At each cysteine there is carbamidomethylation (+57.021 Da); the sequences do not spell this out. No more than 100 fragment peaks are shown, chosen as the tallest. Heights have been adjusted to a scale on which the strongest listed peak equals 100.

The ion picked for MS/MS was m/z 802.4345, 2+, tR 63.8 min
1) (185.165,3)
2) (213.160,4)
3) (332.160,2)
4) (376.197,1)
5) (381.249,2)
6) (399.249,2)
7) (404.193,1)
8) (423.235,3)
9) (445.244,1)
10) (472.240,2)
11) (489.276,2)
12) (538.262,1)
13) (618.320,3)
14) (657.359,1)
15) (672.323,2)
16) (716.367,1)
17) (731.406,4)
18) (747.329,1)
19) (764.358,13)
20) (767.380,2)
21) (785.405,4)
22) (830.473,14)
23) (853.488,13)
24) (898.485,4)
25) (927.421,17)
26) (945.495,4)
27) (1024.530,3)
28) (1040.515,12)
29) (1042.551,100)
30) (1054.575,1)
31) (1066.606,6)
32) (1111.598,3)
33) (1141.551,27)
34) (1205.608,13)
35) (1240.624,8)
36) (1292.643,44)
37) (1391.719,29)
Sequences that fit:
  VIVSYPDVLEQVSR (prob. 0.99)
Modified residues: none
Chemical formula: C72H118N18O23
Mass error: -4.5 ppm
Bonds covered: 9 of 13
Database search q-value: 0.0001
Source protein: Uridine 5'-monophosphate synthase (CHLRE_01g048950v5, A0A2K3E7W9)
Residues: 72-85
Observed mass: 1602.854 Da
Fragment assignments:
mz,ion
185.17,a2
213.16,b2
381.25,b4-H2O
489.28,y4
618.32,y5
731.41,y6
830.47,y7
945.50,y8
1024.53,y9-H2O
1042.55,y9
1205.61,y10
1292.64,y11
1391.72,y12

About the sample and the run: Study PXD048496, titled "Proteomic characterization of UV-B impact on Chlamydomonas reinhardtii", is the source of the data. Source organism: Chlamydomonas reinhardtii. Peptides were produced with trypsin as the protease. Source instrument: Q Exactive HF.